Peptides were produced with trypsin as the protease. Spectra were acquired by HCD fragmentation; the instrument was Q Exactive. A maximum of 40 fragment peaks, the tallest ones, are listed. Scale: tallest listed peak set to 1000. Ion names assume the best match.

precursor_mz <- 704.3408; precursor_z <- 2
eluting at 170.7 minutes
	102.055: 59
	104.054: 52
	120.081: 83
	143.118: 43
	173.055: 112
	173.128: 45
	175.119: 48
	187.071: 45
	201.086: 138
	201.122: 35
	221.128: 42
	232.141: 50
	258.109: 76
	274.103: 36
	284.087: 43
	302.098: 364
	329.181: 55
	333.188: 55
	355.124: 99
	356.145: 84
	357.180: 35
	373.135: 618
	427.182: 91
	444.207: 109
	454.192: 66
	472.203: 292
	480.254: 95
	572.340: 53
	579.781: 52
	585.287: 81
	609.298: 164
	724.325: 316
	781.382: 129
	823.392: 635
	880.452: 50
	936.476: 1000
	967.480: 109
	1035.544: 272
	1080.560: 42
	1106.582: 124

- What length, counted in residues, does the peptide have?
  13 residues in total.

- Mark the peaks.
  175.119 is y1, 232.141 is y2, 333.188 is y3, 480.254 is y4, 609.298 is y5, 724.325 is y6, 823.392 is y7, 936.476 is y8, 1035.544 is y9, 1106.582 is y10, 173.055 is b2, 302.098 is b3, 373.135 is b4, 472.203 is b5, 585.287 is b6, 284.087 is b3-H2O, 355.124 is b4-H2O, 454.192 is b5-H2O, 274.103 is a3, 444.207 is a5, 187.071 is GE internal, 201.086 is EA internal, 258.109 is GEA internal, 102.055 is imm. E, 120.081 is imm. F

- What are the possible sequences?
  DGEAVIVDEFTGR
Estimated confidence: 0.99

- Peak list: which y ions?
  y1, y2, y3, y4, y5, y6, y7, y8, y9 and y10.